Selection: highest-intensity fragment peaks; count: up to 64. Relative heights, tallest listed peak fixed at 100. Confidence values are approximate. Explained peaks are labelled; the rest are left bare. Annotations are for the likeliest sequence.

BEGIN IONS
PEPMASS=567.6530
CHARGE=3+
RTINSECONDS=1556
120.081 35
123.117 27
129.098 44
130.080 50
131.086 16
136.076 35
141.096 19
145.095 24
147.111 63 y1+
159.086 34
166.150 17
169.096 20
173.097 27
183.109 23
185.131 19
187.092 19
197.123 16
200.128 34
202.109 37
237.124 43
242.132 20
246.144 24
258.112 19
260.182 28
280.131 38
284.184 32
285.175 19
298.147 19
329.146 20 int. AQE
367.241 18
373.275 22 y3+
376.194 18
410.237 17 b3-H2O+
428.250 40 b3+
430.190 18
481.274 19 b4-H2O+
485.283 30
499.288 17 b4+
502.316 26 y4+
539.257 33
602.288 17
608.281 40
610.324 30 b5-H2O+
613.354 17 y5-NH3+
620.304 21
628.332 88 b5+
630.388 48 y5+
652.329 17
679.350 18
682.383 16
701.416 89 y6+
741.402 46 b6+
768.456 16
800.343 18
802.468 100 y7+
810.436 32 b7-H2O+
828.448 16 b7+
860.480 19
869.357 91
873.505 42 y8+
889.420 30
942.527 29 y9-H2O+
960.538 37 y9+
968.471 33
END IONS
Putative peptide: EK(+57.02)IAELSATAQEIIK [45%]; else (+57.02)-EKIAELSATAQEIIK [15%]; else E(+57.02)KIAELSATAQEIIK [10%]
The doubt is over which residue is modified.
Observed mass: 1699.937 Da

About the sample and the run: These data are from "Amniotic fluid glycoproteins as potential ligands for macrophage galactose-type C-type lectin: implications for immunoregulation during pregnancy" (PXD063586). Sample: Homo sapiens. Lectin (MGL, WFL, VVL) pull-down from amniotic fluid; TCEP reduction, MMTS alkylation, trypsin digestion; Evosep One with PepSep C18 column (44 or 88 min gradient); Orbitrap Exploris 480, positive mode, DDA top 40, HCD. Experimental condition: material: amniotic fluid. The proteins underwent trypsin digestion. MS instrument: Orbitrap Exploris 480.